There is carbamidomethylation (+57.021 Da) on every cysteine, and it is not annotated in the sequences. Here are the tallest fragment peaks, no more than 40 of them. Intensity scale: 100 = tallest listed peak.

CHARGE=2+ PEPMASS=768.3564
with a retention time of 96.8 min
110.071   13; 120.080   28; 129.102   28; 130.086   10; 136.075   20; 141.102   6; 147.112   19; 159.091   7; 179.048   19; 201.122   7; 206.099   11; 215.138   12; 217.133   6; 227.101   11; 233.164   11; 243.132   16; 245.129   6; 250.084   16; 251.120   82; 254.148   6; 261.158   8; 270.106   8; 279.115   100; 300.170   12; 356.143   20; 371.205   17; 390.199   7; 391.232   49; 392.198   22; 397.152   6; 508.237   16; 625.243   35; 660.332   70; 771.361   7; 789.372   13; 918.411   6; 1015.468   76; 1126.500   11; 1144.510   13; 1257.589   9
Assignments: imm. F at 120.08 | y1-H2O at 129.10 | y1-NH3 at 130.09 | y1 at 147.11 | int IE-CO at 215.14 | int PF-CO at 217.13 | int EP at 227.10 | int FI-CO at 233.16 | int IE at 243.13 | int PF at 245.13 | a2 at 251.12 | int FI at 261.16 | int PGD at 270.11 | b2 at 279.12 | int EPE at 356.14 | int FIE at 390.20 | y3 at 391.23 | b3 at 392.20 | y9++ at 508.24 | int PEEPGD at 625.24 | y6 at 660.33 | y7-H2O at 771.36 | y7 at 789.37 | y8 at 918.41 | y9 at 1015.47 | y10-H2O at 1126.50 | y10 at 1144.51 | y11 at 1257.59
Putative peptide: MFIEPEEPGDPFK (very strong, 99%)
PTMs: none
Elemental formula: C71H102N14O22S
Precursor mass error: -2.0 ppm
Intensity explained: 83%
Bonds covered: 8 of 12
Neutral mass: 1534.698 Da
Order taken from the database: M1-F2, P8-D10, P11-F12

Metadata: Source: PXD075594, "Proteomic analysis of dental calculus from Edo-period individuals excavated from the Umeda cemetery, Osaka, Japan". Recorded for this sample: organism: Homo sapiens; material: dental calculus (archaeological). enzyme=trypsin. Run on Q Exactive Plus, fragmented with HCD.